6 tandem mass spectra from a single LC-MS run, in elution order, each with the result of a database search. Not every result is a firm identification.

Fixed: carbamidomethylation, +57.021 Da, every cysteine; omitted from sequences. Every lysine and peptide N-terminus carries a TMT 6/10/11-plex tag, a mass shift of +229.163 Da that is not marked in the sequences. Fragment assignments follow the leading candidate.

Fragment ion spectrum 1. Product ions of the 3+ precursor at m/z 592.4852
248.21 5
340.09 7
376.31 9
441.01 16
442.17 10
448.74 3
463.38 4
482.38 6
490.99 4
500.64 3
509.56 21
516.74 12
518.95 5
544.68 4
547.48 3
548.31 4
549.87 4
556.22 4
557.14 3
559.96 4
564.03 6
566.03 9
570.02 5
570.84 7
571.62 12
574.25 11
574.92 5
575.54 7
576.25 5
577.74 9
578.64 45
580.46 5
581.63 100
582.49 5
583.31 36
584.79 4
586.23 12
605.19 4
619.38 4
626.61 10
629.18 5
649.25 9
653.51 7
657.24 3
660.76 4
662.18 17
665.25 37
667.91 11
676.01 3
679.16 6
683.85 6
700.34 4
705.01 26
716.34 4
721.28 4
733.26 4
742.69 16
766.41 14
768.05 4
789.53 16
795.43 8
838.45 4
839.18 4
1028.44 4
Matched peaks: nothing assigned
Top candidate: no confident match

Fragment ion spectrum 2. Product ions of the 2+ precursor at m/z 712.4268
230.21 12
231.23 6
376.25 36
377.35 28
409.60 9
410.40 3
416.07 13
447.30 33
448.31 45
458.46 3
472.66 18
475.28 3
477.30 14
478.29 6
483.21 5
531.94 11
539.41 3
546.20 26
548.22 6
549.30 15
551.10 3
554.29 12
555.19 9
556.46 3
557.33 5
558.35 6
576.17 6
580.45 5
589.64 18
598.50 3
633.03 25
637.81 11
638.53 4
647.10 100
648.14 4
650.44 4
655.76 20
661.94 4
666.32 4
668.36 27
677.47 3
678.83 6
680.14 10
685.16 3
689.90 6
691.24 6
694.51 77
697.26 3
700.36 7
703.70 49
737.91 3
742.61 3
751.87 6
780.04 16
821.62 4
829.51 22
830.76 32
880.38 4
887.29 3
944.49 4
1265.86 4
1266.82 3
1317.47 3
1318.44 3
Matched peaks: nothing assigned
Top candidate: no confident match

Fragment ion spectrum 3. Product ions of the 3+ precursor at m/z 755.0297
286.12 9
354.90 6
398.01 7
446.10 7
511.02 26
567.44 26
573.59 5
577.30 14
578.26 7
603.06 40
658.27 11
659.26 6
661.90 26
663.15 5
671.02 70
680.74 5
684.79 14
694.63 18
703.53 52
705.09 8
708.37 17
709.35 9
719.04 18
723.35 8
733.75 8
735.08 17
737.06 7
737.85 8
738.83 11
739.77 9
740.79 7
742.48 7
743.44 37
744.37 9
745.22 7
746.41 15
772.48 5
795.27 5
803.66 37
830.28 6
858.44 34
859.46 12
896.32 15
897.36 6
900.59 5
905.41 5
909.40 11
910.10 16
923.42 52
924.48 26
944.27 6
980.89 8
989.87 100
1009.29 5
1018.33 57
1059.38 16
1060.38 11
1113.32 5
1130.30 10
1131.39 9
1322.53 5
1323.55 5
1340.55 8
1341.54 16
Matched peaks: nothing assigned
Top candidate: no peptide assigned

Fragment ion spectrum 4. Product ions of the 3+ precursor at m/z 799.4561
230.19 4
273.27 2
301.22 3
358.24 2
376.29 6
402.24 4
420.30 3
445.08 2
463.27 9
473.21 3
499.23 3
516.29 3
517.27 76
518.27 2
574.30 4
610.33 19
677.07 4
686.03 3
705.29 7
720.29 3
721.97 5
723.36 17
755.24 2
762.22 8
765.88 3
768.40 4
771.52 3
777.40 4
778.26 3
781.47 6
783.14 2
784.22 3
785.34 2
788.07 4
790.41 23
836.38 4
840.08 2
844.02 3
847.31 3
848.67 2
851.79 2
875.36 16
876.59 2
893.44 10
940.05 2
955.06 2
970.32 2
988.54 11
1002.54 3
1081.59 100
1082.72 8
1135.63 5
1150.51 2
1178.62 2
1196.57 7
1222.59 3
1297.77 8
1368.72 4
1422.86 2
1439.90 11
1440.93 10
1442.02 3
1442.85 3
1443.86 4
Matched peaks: nothing assigned
Top candidate: no confident match

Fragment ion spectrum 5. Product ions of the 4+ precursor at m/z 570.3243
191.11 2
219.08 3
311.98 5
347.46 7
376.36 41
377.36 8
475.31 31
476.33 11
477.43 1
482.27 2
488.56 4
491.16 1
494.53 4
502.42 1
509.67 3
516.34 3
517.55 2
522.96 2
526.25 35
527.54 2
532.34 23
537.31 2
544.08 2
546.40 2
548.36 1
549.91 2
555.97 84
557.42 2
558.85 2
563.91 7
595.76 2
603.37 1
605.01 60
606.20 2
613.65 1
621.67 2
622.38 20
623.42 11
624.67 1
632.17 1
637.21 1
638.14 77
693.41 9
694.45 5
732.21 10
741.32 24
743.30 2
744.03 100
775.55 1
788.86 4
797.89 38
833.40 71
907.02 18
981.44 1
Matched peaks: nothing assigned
Top candidate: not identified

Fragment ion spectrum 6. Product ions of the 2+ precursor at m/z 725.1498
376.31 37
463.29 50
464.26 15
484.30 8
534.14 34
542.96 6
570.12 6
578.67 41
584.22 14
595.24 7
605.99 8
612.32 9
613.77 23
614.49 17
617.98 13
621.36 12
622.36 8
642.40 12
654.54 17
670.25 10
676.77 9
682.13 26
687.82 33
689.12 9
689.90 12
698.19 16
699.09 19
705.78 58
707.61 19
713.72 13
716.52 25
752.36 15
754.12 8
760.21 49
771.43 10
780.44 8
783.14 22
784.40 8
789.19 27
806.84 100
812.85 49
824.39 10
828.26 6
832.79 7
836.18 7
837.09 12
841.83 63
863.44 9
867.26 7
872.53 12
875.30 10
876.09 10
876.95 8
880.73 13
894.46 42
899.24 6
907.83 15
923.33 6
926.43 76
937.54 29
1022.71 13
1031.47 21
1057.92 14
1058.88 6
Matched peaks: nothing assigned
Top candidate: unknown

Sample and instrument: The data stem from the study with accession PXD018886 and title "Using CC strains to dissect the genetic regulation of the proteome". Organism(s): Mus musculus. Recorded for this sample: material: liver; strain: Collaborative Cross inbred strains (mixed); mixed: 10 Collaborative Cross mice of both sexes plus pooled reference channel. Peptides were generated by digestion with trypsin. Peptides were fragmented with CID and the spectra were recorded on Orbitrap Fusion Lumos. Fragment m/z values are accurate only to about 0.5.